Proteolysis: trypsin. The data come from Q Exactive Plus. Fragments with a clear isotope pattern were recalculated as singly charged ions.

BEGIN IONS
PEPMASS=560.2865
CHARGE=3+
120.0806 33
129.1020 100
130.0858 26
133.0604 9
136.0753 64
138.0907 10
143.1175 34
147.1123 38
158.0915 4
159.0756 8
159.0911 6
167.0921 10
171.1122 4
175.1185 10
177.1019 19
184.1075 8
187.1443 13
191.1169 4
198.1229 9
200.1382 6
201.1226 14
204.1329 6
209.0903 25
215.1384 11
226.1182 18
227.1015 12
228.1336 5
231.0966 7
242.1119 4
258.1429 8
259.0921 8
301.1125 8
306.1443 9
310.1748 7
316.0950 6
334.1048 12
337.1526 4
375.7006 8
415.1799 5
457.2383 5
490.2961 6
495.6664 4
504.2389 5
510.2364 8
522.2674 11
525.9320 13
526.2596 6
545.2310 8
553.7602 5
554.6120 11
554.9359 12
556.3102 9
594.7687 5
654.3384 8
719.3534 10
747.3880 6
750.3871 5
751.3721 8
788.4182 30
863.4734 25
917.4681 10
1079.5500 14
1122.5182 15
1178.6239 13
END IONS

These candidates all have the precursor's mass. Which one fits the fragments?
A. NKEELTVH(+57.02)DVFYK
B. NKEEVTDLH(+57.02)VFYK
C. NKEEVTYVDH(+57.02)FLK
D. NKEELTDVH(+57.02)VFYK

Choice B (NKEEVTDLH(+57.02)VFYK).

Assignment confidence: fairly confident, 90%
Marked peaks: imm. F (120.0806) | y1-18 (129.1020) | y1-17 (130.0858) | imm. Y (136.0753) | y1 (147.1123) | b2-17 (226.1182) | b4-18^2 (242.1119) | y2 (310.1748) | y5^2 (375.7006) | y3 (457.2383) | y12^3 (522.2674) | b9-17^2 (553.7602) | p-17^3 (554.6120) | y4 (556.3102) | y10^2 (654.3384) | y5 (750.3871) | y6 (863.4734) | y8 (1079.5500) | y9 (1178.6239)